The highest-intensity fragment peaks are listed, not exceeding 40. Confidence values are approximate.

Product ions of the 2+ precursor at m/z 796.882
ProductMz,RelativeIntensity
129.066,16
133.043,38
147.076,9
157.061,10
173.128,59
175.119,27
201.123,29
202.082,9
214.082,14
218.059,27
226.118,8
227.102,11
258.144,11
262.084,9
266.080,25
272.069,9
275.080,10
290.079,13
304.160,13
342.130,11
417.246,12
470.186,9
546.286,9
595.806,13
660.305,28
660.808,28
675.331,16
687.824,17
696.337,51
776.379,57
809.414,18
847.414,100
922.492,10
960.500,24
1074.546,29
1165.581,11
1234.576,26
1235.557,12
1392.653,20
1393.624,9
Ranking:
#1 SLGTC[Carbamidomethyl]NLATEEIER [0.99]
Mods: carbamidomethylation on C5
Chemical formula: C64H109N19O26S
Calculated mass: 1591.7512 Da
Explained intensity: 59%
Measured neutral mass: 1591.749 Da
Stretches of unproven order: S1-L2
Assigned peaks:
y1: 175.12
y2: 304.16
y3: 417.25
y4: 546.29
y5: 675.33
y6: 776.38
y7: 847.41
y8: 960.50
y9: 1074.55
y10: 1234.58
y12: 1392.65
b2: 201.12
b3: 258.14
y12-H2O++: 687.82
a2: 173.13
internal TC[Carbamidomethyl]: 262.08
internal C[Carbamidomethyl]N: 275.08
immonium C(cam): 133.04

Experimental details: Origin (species): Homo sapiens. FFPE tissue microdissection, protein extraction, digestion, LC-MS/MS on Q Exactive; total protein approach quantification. Conditions of this sample: material: colorectal tissue, microdissected cells (FFPE); clinical group: adenoma. Spectra were acquired by HCD fragmentation.